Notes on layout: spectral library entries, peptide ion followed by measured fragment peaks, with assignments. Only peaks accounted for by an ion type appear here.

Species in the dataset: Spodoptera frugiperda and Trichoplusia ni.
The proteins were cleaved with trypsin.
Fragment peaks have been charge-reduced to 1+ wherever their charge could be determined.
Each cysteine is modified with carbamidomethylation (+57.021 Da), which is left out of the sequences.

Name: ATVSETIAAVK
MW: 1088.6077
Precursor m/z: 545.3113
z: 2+
Product m/z | rel. int. % | label
:--- | :--- | :---
129.102 | 2 | y1-H2O
145.097 | 16 | a2
147.112 | 6 | y1
155.082 | 8 | b2-H2O
159.112 | 3 | VS-CO internal
173.092 | 17 | b2
173.128 | 10 | TV-CO internal
187.107 | 5 | VS internal
189.086 | 2 | SE-CO internal
201.123 | 4 | TV internal
215.140 | 3 | TI internal
217.081 | 6 | SE internal
246.181 | 4 | y2
254.150 | 18 | b3-H2O
317.219 | 5 | y3
318.131 | 1 | SET internal
341.183 | 1 | b4-H2O
388.258 | 10 | y4
501.344 | 6 | y5
602.389 | 16 | y6
713.414 | 2 | y7-H2O
731.430 | 21 | y7
800.450 | 5 | y8-H2O
818.462 | 100 | y8
899.525 | 2 | y9-H2O
917.531 | 46 | y9
Est. probability: 99%

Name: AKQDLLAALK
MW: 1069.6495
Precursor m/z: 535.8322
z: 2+
Product m/z | rel. int. % | label
:--- | :--- | :---
129.102 | 79 | y1-H2O
130.087 | 6 | y1-NH3
147.113 | 13 | y1
183.113 | 4 | b2-NH3
200.139 | 24 | b2
244.092 | 1 | QD internal
256.164 | 2 | LAA internal
260.197 | 9 | y2
310.187 | 3 | b3-H2O
328.198 | 11 | b3
331.234 | 9 | y3
342.202 | 2 | DLL internal
357.177 | 5 | QDL internal
369.250 | 2 | LLAA internal
402.272 | 14 | y4
413.240 | 4 | DLLA internal
443.223 | 4 | b4
470.263 | 2 | QDLL internal
515.356 | 10 | y5
556.310 | 3 | b5
628.440 | 13 | y6
669.395 | 5 | b6
740.433 | 8 | b7
743.467 | 38 | y7
811.467 | 12 | b8
853.514 | 14 | y8-H2O
854.500 | 29 | y8-NH3
871.525 | 100 | y8
924.553 | 6 | b9
982.598 | 5 | y9-NH3
999.621 | 31 | y9
1070.659 | 57 | p
Est. probability: 99%

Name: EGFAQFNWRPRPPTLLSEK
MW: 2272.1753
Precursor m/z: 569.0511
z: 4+
Product m/z | rel. int. % | label
:--- | :--- | :---
120.081 | 29 | imm. F
129.102 | 5 | y1-H2O
130.086 | 4 | y1-NH3
147.113 | 8 | y1
169.061 | 5 | b2-H2O
177.102 | 1 | GF-CO internal
187.069 | 1 | b2
191.118 | 2 | FA-CO internal
200.103 | 1 | AQ internal
205.097 | 1 | GF internal
219.113 | 2 | FA internal
258.146 | 2 | y2-H2O
316.129 | 11 | b3-H2O
363.186 | 2 | y3
387.167 | 2 | b4-H2O
404.193 | 1 | GFAQ internal
531.965 | 4 | y13+++
641.351 | 2 | PTLLSE internal
696.375 | 10 | y17+++
788.927 | 2 | y13-NH3++
884.501 | 2 | y8
935.007 | 1 | y15++
1723.913 | 18 | y14-NH3
1740.955 | 72 | y14
1851.990 | 25 | y15-NH3
1869.013 | 78 | y15
1923.026 | 22 | y16-NH3
1940.054 | 100 | y16
2144.141 | 14 | y18
Est. probability: 99%

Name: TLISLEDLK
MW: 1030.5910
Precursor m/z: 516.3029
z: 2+
Product m/z | rel. int. % | label
:--- | :--- | :---
129.102 | 4 | y1-H2O
147.112 | 4 | y1
173.128 | 2 | IS-CO internal
187.144 | 99 | a2
197.128 | 2 | b2-H2O
201.124 | 8 | IS internal
215.139 | 44 | b2
243.134 | 3 | LE internal
260.197 | 13 | y2
358.159 | 4 | LED internal
375.223 | 4 | y3
445.195 | 8 | SLED internal
504.268 | 9 | y4
617.354 | 9 | y5
704.384 | 70 | y6
799.458 | 3 | y7-H2O
817.469 | 100 | y7
Est. probability: 99%

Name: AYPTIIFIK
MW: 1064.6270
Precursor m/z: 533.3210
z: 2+
Product m/z | rel. int. % | label
:--- | :--- | :---
129.102 | 2 | y1-H2O
130.086 | 3 | y1-NH3
136.076 | 25 | imm. Y
147.113 | 7 | y1
171.113 | 7 | PT-CO internal
181.097 | 2 | PT-H2O internal
199.108 | 7 | PT internal
207.113 | 39 | a2
235.107 | 6 | b2
260.197 | 3 | y2
261.159 | 2 | IF internal
294.181 | 4 | PTI-H2O internal
312.191 | 6 | PTI internal
374.243 | 3 | IIF internal
407.265 | 10 | y3
425.279 | 6 | PTII internal
475.291 | 1 | TIIF internal
520.351 | 8 | y4
572.346 | 12 | PTIIF internal
633.433 | 16 | y5
685.432 | 3 | PTIIFI internal
734.480 | 25 | y6
813.526 | 2 | y7-H2O
831.535 | 100 | y7
Est. probability: 99%